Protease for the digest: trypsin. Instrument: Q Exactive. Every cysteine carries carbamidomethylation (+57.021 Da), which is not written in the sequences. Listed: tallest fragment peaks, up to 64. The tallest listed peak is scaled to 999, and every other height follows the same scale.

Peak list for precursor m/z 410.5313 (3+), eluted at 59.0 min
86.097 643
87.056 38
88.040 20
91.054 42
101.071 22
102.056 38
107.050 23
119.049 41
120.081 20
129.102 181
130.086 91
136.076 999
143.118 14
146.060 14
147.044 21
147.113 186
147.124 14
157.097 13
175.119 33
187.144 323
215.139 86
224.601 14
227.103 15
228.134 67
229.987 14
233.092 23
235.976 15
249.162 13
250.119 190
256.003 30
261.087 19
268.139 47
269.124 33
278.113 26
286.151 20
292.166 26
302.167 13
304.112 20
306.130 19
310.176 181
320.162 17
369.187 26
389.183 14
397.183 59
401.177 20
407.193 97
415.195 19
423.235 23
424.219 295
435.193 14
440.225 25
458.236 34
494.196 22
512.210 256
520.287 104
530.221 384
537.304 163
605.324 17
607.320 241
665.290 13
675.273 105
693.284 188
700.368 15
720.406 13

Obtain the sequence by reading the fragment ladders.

Given a precursor m/z of 410.5313 and a charge of 3+, the neutral mass equals 1228.572 Da.

y ions, from the C-terminus, starting at water plus a proton (19.018):
y1 147.113: +128.095 = K
y2 310.176: +163.063 = Y
y3 424.219: +114.043 = N
y4 537.304: +113.085 = L/I
y5 700.368: +163.064 = Y
End of the y ladder to MH+: 529.21 = a stretch of undetermined residues

b-ion ladder, read starting at the N-terminus, from a single proton (1.007):
b2 286.151: +285.144 = a mass that would fit E + R, or V + W
b3 415.195: +129.044 = E
b4 530.221: +115.026 = D
b5 693.284: +163.063 = Y

These steps get as far as [gap 285.144]EDYLNYK, leaving the gaps open. Any L could be I.

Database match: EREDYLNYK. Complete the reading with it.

The gap of 285.144 is ER, calculated 285.144.
Calculated mass 1228.572 Da; observed 1228.572 Da.

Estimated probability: 99%
What each peak is:
m/z 86.10: L/I immonium
m/z 87.06: N immonium
m/z 88.04: D immonium
m/z 102.06: a1
m/z 129.10: y1-H2O
m/z 130.09: y1-NH3
m/z 136.08: Y immonium
m/z 147.11: y1
m/z 228.13: int(LN)
m/z 250.12: int(NY-CO)
m/z 268.14: b2-H2O
m/z 269.12: b2-NH3
m/z 278.11: int(NY)
m/z 286.15: b2
m/z 292.17: y2-H2O
m/z 310.18: y2
m/z 397.18: b3-H2O
m/z 401.18: int(RED)
m/z 407.19: y3-NH3
m/z 415.20: b3
m/z 424.22: y3
m/z 512.21: b4-H2O
m/z 530.22: b4
m/z 537.30: y4
m/z 665.29: a5
m/z 675.27: b5-H2O
m/z 693.28: b5
m/z 700.37: y5
Likely co-fragmented peptide: TLSPTFR (2+), giving y1 175.12, b2 215.14, y3 423.24, y4 520.29, y5 607.32, y6 720.41